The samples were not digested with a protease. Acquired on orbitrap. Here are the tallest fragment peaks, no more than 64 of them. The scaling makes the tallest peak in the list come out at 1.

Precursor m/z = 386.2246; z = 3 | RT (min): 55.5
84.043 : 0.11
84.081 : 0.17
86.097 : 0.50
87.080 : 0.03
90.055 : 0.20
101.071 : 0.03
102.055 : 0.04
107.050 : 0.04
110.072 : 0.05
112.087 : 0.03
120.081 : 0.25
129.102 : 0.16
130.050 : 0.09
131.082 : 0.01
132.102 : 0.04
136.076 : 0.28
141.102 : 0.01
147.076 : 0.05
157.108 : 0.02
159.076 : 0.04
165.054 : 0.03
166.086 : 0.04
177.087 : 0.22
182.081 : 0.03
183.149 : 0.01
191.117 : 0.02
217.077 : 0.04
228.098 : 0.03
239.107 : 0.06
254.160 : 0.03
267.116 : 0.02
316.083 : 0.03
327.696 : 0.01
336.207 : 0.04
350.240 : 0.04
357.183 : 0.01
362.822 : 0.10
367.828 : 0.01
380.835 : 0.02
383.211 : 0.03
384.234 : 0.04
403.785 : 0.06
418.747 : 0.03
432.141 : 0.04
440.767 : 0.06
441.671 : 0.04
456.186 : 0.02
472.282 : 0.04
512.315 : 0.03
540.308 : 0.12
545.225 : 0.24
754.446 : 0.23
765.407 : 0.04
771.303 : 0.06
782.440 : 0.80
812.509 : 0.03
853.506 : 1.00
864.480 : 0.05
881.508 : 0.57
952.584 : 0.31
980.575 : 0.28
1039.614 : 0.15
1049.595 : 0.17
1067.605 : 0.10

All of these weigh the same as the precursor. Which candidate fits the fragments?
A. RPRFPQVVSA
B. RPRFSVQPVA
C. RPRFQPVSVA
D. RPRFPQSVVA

A, RPRFPQVVSA. Matched b and y ions by option: 8 for A, 3 for B, 6 for C and 5 for D.

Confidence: almost certain
Marked peaks: 84.043: immonium Q-NH3, 90.055: y1, 101.071: immonium Q, 112.087: immonium R-NH3, 120.081: immonium F, 159.076: y2-H2O, 177.087: y2, 254.160: b2, 327.696: b5(2+), 383.211: b6-NH3(2+), 540.308: b4-NH3, 754.446: a6, 765.407: b6-NH3, 782.440: b6, 864.480: b7-NH3, 881.508: b7, 952.584: a8, 980.575: b8, 1039.614: a9, 1049.595: b9-H2O, 1067.605: b9